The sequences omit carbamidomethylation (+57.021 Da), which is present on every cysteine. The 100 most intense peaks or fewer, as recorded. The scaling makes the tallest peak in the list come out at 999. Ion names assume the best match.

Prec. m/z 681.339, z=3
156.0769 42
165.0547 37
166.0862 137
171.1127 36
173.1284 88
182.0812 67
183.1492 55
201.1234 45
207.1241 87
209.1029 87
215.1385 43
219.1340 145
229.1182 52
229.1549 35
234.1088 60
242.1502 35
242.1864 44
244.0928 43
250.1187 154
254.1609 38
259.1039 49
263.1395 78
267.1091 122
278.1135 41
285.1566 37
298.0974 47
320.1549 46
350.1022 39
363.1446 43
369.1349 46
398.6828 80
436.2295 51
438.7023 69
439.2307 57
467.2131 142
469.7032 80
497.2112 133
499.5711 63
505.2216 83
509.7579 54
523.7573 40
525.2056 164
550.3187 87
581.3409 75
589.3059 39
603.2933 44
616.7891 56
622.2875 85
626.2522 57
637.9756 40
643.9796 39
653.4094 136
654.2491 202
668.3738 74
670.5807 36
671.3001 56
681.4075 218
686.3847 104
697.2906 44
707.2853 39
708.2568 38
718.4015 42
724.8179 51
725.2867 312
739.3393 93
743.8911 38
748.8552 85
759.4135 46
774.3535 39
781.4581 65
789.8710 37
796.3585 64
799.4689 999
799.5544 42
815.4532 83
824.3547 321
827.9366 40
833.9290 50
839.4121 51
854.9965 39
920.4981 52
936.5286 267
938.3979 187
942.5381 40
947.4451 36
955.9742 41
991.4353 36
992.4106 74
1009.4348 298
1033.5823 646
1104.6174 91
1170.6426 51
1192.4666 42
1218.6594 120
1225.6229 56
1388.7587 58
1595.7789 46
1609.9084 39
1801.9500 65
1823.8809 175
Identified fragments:
219.1340: y2 +SL
799.4689: y7
936.5286: y8 +H
1033.5823: y9 +P
1104.6174: y10 +A
1218.6594: y11 +N
1388.7587: y13 +AV
759.4135: y14 2+ +E
827.9366: y15 2+ +H
259.1039: b3 +SGN
525.2056: b5 +EH
654.2491: b6 +E
725.2867: b7 +A
363.1446: b7 2+
824.3547: b8 +V
938.3979: b9 +N
469.7032: b9 2+
1009.4348: b10 +A
505.2216: b10 2+
748.8552: b14 2+
1595.7789: b15 +V
1823.8809: b17 +VE
201.1234: y2-H2O
781.4581: y7-H2O
708.2568: b7-NH3
992.4106: b10-NH3
789.8710: b15-NH3 2+
839.4121: b16-NH3 2+
947.4451: b18-NH3 2+
497.2112: a5
626.2522: a6
697.2906: a7
796.3585: a8
171.1127: internal-AV
229.1182: internal-VE
244.0928: internal-NE
254.1609: internal-PR
267.1091: internal-EH
285.1566: internal-AVN
581.3409: internal-PRVVE
668.3738: internal-PRVVES
Rank 1: SGNEHEAVNAPHPRVVESL (99%)
Calculated mass: 2040.9977 Da | Intensity explained: 60% | Bonds covered: 13 of 18 | Species: Caenorhabditis elegans | Observed mass: 2040.995 Da | Residues whose order the peaks leave open: S1-N3, P13-R14, V16-E17, S18-L19

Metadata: The sample is from Caenorhabditis elegans. Conditions of this sample: strain: syp-4::ha(ie29); gfp::cosa-1(meIs8); genotype: HA-tagged SYP-4, GFP-tagged COSA-1; material: meiotic nuclei from germline; time: young adult (48 hours after L1); medium: peptone-enriched nematode growth medium with E. coli OP50; treatment: bait: anti-HA antibody (SYP-4::HA); extract: anti-HA immunoprecipitation, in-gel digestion. Proteolysis was carried out with chymotrypsin.